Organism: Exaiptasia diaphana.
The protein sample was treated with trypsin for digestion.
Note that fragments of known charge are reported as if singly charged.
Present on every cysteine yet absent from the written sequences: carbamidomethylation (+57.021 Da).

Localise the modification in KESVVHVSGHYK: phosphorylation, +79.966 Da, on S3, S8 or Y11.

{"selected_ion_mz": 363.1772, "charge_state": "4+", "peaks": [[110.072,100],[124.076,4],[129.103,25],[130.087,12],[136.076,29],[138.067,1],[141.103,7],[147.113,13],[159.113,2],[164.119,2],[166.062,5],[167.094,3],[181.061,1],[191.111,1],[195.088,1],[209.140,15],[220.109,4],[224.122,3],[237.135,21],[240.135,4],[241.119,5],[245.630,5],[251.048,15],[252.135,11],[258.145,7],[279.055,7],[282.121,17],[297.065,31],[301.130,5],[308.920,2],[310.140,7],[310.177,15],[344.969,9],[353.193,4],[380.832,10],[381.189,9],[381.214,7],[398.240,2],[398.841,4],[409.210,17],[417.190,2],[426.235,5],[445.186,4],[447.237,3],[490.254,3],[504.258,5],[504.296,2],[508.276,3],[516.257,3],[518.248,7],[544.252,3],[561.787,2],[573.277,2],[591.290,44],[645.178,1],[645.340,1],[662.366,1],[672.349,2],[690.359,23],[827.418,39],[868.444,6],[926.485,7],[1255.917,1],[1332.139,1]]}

Modified at S3: KES(ph)VVHVSGHYK. Agreement with y5 at 591.290, y6 at 690.359 and y7 at 827.418 is found for S3 but not for S8. The modification must be on S3, not on Y11, to fit y5 at 591.290, y6 at 690.359 and y7 at 827.418.

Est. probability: 99%
Ions assigned: y1 (147.113), y2 (310.177), y3 (447.237), y3^2 (224.122), y4 (504.258), y5 (591.290), y6 (690.359), y7 (827.418), y8 (926.485), b2 (258.145), y1-18 (129.103), y1-17 (130.087), y5-18 (573.277), y6-18 (672.349), b2-18 (240.135), b2-17 (241.119), b4-98 (426.235), b6-98 (662.366), GH-28 internal (167.094), GH internal (195.088), VH-28 internal (209.140), VH internal (237.135), SGH internal (282.121), HY internal (301.130), HVSG internal (381.189), SGHY internal (445.186), H immonium (110.072), Y immonium (136.076)